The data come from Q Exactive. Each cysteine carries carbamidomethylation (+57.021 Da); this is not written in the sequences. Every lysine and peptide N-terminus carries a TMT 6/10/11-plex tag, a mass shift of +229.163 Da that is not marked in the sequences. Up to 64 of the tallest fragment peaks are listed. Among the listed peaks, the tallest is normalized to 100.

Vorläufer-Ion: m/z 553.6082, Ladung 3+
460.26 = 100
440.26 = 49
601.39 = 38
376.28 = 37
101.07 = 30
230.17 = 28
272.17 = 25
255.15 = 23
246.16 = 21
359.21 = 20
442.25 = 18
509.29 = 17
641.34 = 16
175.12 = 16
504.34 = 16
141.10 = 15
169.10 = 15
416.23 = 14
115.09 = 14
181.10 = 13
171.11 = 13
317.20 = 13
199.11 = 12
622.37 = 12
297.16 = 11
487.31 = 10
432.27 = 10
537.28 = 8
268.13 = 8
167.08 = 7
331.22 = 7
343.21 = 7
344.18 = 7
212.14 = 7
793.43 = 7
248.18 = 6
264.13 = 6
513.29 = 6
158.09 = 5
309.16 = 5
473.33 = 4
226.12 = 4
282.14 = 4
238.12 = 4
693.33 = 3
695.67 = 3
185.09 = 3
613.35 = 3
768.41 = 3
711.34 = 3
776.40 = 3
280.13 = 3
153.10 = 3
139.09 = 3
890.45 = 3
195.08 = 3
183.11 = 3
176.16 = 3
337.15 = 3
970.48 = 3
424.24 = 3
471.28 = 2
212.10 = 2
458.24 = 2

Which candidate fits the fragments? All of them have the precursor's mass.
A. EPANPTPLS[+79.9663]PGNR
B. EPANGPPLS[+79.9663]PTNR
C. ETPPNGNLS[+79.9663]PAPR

C, peptide ETPPNGNLS[+79.9663]PAPR.

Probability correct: 99%
Ions assigned: 175.12 y(1) +R, 272.17 y(2) +P, 343.21 y(3) +A, 440.26 y(4) +P, 359.21 b(1) +E, 460.26 b(2) +T, 768.41 b(5) +PPN, 158.09 y(1)-NH3, 255.15 y(2)-NH3, 509.29 y(5)-H3PO4, 622.37 y(6)-H3PO4, 793.43 y(8)-H3PO4, 442.25 b(2)-H2O, 331.22 a(1), 432.27 a(2), 141.10 PA-CO internal, 169.10 PA internal, 171.11 TP-CO internal, 181.10 TP-H2O internal, 199.11 TP internal, 212.10 PN internal, 309.16 PPN internal, 230.17 tag ion